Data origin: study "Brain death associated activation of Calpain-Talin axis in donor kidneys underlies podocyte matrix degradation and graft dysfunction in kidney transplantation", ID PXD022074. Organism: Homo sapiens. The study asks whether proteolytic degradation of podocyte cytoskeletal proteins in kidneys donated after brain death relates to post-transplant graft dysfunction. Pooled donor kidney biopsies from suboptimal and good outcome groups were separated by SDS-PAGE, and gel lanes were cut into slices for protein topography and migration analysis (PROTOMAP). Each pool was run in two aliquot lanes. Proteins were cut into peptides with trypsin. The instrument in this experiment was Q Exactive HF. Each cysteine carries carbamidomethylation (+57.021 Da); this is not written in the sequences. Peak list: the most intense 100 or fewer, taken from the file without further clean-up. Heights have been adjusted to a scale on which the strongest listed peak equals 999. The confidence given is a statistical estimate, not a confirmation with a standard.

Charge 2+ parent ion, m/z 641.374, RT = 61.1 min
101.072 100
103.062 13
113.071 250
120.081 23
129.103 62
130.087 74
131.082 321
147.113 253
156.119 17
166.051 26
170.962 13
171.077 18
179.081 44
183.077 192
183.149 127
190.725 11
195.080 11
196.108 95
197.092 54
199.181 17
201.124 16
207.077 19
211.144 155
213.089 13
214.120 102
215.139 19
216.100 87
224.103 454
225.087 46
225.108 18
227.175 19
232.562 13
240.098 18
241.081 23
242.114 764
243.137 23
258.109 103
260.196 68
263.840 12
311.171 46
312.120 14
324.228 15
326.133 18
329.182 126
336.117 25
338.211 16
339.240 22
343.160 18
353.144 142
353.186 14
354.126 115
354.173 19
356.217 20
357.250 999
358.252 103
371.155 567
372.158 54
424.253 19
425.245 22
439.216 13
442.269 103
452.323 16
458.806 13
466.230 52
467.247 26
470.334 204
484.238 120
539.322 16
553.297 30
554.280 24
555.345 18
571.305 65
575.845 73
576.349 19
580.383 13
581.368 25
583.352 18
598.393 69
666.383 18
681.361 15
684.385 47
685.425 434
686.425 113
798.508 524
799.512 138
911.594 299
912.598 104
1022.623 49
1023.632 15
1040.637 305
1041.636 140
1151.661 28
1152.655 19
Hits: {"(+42.01)-AQEILSQLPIK": "likely"}
Observed mass: 1280.733 Da
Peak identities: 357.250 y3, 242.114 b2, 371.155 b3, 798.508 y7, 224.103 b2-H2O, 685.425 y6, 1040.637 y9, 911.594 y8, 147.113 y1, 470.334 y4, 211.144 int. LP, 353.144 b3-H2O, 1041.636 y9 iso1, 799.512 y7 iso1, 183.149 int. LP-CO, 329.182 int. LSQ, 484.238 b4, 354.126 b3-NH3, 686.425 y6 iso1, 912.598 y8 iso1, 442.269 int. ILSQ, 358.252 y3 iso1, 258.109 int. QE, 214.120 a2, 101.072 imm(Q), 216.100 int. SQ, 130.087 y1-NH3, 575.845 y10-H2O 2+, 598.393 y5, 260.196 y2, 129.103 y1-H2O, 372.158 b3 iso1, 466.230 b4-H2O, 1022.623 y9-H2O, 311.171 int. LSQ-H2O, 225.087 b2-NH3, 1151.661 y10-NH3, 581.368 y5-NH3, 339.240 y3-H2O, 356.217 int. EIL, 576.349 y10-H2O 2+ iso1, 1152.655 y10-NH3 iso1, 227.175 int. IL, 343.160 a3, 225.108 b2-H2O iso1, 240.098 int. QE-H2O, 199.181 int. IL-CO, 201.124 int. LS, 452.323 y4-H2O, 1023.632 y9-H2O iso1, 324.228 int. LPI